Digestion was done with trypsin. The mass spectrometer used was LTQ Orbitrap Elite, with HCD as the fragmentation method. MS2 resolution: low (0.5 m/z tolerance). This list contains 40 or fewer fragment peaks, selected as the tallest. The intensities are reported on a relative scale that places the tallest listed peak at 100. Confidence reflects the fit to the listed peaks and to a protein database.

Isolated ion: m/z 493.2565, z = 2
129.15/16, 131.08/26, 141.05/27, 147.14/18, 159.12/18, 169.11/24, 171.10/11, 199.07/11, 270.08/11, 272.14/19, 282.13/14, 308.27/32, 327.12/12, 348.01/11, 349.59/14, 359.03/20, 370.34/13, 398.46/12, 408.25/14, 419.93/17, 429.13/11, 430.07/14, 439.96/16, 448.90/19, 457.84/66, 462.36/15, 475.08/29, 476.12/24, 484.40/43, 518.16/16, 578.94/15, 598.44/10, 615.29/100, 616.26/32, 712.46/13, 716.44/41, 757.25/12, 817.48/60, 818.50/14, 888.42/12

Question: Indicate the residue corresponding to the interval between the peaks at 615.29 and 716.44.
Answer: The residue matching the gap of 101.15 is threonine (T), residue mass 101.05.

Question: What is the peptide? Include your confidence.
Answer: APTTPQQSR [0.99]

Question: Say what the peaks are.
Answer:
a2: 141.05
b2: 169.11
b3: 270.08
y5^2: 308.27
y6^2: 359.03
y8^2: 457.84
precursor-18^2: 484.40
y4: 518.16
y5: 615.29
y5 iso1: 616.26
y6: 716.44
y7: 817.48
y7 iso1: 818.50

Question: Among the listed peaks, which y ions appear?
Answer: y4, y5, y6, y7 and y8.

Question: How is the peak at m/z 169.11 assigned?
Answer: m/z 169.11 is labelled b2, which refers to the first 2 residues (AP), charge 1+.